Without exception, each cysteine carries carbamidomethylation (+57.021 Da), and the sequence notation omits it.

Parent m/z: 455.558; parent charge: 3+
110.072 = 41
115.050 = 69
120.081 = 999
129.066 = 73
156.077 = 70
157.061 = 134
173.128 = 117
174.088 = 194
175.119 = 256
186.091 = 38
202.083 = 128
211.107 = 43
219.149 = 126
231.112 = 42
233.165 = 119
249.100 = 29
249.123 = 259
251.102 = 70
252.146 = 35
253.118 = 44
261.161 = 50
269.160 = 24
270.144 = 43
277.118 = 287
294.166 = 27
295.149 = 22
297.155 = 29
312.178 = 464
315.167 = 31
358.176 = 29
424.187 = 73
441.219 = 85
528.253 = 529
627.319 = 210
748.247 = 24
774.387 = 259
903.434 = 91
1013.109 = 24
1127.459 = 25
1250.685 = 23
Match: NSLFEFVSEHR
Conf.: firm, 99%
Could also be: none close
Calculated monoisotopic mass: 1363.6521 Da; Explained intensity: 79%; Backbone bonds with an ion: 9 of 10; Neutral mass: 1363.652 Da; Stretches of unproven order: N1-S2
Ions assigned: y1 at 175.12, y2 at 312.18, y3 at 441.22, y4 at 528.25, y5 at 627.32, y6 at 774.39, y7 at 903.43, b2 at 202.08, b3 at 315.17, y2-H2O at 294.17, y2-NH3 at 295.15, b3-H2O at 297.16, a2 at 174.09, internal-LF-CO at 233.17, internal-FE-CO at 249.12, internal-LF at 261.16, internal-FE at 277.12, internal-FEF at 424.19, H immonium at 110.07, F immonium at 120.08

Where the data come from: Sample: Homo sapiens. Cleaved with trypsin. Fragmentation = HCD.